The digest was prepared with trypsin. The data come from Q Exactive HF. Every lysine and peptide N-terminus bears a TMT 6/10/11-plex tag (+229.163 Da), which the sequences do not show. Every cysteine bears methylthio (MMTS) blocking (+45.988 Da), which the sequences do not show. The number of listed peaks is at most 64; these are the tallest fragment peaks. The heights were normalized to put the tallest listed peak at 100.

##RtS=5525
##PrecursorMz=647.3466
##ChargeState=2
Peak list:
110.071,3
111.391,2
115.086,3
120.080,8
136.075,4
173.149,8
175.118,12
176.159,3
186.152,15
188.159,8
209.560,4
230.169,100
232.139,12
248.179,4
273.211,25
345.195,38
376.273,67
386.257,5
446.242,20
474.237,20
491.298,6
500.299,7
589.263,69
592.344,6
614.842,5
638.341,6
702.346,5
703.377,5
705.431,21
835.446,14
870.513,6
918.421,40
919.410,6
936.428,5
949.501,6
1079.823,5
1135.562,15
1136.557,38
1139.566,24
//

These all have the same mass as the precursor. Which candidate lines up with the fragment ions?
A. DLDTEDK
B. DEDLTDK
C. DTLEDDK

B

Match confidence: confident
Peak labels: tag ion = 230.169 | b1 = 345.195 | y1 = 376.273 | a2 = 446.242 | b2 = 474.237 | y2 = 491.298 | b3 = 589.263 | y3 = 592.344 | prec-H2O++ = 638.341 | b4 = 702.346 | y4 = 705.431 | b6 = 918.421 | y6 = 949.501